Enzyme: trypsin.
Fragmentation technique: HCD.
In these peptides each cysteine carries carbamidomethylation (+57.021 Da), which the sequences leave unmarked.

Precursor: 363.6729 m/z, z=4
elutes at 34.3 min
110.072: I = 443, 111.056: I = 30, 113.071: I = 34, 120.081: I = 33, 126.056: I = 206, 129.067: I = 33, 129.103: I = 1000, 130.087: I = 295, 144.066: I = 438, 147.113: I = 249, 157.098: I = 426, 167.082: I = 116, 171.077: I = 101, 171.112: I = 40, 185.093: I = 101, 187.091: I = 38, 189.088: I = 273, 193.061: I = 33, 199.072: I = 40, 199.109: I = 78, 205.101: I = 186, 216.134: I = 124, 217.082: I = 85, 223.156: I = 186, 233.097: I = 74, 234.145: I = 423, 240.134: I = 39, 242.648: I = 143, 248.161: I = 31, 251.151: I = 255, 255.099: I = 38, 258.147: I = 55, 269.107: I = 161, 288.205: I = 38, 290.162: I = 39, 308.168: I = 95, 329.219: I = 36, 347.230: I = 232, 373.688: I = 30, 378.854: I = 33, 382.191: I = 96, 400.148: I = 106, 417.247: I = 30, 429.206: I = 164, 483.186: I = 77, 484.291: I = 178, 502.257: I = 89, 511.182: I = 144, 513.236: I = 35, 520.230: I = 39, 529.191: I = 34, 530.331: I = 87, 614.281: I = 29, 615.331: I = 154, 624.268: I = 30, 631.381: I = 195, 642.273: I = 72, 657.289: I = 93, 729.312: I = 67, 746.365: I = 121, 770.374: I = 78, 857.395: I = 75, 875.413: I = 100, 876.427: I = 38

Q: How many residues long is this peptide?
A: Residue count: 12.

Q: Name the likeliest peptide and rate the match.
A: DTTMKEMMHISK - 99%

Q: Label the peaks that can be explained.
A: 147.113 y1, 234.145 y2, 347.230 y3, 484.291 y4, 242.648 y4^2, 615.331 y5, 308.168 y5^2, 746.365 y6, 373.688 y6^2, 875.413 y7, 502.257 y8^2, 378.854 y9^3, 217.082 b2, 129.103 y1-18, 130.087 y1-17, 216.134 y2-18, 329.219 y3-18, 857.395 y7-18, 429.206 y7-18^2, 199.072 b2-18, 189.088 a2, 205.101 int(TM-28), 223.156 int(HI-28), 233.097 int(TM), 240.134 int(KE-18), 251.151 int(HI), 258.147 int(KE), 269.107 int(MH), 382.191 int(MHI), 400.148 int(MMH), 513.236 int(MMHI), 520.230 int(MKEM), 529.191 int(EMMH), 110.072 immonium H